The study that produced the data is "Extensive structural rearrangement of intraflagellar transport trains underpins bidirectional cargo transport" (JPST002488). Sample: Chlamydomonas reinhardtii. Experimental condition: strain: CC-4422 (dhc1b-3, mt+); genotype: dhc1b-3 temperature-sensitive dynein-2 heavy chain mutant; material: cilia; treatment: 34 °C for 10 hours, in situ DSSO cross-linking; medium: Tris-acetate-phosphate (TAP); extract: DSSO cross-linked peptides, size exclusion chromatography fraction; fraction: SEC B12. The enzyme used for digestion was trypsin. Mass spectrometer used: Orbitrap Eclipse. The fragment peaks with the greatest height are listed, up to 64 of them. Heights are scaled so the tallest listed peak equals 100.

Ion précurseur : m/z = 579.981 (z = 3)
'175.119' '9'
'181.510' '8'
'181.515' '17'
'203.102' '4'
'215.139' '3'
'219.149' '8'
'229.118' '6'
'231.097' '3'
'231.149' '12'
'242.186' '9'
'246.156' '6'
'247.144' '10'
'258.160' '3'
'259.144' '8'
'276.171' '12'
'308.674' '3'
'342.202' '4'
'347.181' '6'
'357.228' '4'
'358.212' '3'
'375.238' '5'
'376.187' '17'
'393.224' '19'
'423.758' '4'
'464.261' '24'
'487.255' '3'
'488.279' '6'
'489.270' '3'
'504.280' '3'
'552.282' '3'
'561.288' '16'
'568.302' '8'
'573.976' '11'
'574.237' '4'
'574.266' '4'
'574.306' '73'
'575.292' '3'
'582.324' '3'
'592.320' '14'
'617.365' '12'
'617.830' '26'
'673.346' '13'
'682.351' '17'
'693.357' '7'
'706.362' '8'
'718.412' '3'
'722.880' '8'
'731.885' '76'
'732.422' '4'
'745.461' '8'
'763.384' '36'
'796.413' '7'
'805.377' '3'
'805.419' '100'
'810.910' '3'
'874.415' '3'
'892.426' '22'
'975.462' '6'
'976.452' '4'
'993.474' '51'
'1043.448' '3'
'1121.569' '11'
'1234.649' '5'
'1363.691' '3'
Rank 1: KFVELKTEGNQAFAR - almost certain
Modified residues: none | Calculated mass: 1736.9210 Da | Share of listed intensity explained: 87% | Protein: PB1 domain-containing protein (CHLRE_10g430501v5, A0A2K3D9U2) | Position in protein: 27-41 | Organism: Chlamydomonas reinhardtii
Annotated peaks:
'175.119' '9' "y1"
'181.510' '8' "?"
'181.515' '17' "?"
'203.102' '4' "int. TE-CO"
'215.139' '3' "?"
'219.149' '8' "int. FV-CO"
'229.118' '6' "int. VE"
'231.097' '3' "int. TE"
'231.149' '12' "?"
'242.186' '9' "int. LK"
'246.156' '6' "y2"
'247.144' '10' "int. FV"
'258.160' '3' "b2-H2O"
'259.144' '8' "b2-NH3"
'276.171' '12' "b2"
'308.674' '3' "?"
'342.202' '4' "int. VEL"
'347.181' '6' "?"
'357.228' '4' "b3-H2O"
'358.212' '3' "b3-NH3"
'375.238' '5' "b3"
'376.187' '17' "int. FVE"
'393.224' '19' "y3"
'423.758' '4' "b7++"
'464.261' '24' "y4"
'487.255' '3' "b4-NH3"
'488.279' '6' "b8++"
'489.270' '3' "int. FVEL"
'504.280' '3' "b4"
'552.282' '3' "y10-H2O++"
'561.288' '16' "y10++"
'568.302' '8' "?"
'573.976' '11' "prec-H2O+++"
'574.237' '4' "?"
'574.266' '4' "?"
'574.306' '73' "prec-NH3+++"
'575.292' '3' "y5-NH3"
'582.324' '3' "?"
'592.320' '14' "y5"
'617.365' '12' "b5"
'617.830' '26' "y11++"
'673.346' '13' "?"
'682.351' '17' "y12++"
'693.357' '7' "?"
'706.362' '8' "y6"
'718.412' '3' "?"
'722.880' '8' "y13-H2O++"
'731.885' '76' "y13++"
'732.422' '4' "?"
'745.461' '8' "b6"
'763.384' '36' "y7"
'796.413' '7' "y14-H2O++"
'805.377' '3' "?"
'805.419' '100' "y14++"
'810.910' '3' "?"
'874.415' '3' "y8-H2O"
'892.426' '22' "y8"
'975.462' '6' "y9-H2O"
'976.452' '4' "y9-NH3"
'993.474' '51' "y9"
'1043.448' '3' "?"
'1121.569' '11' "y10"
'1234.649' '5' "y11"
'1363.691' '3' "y12"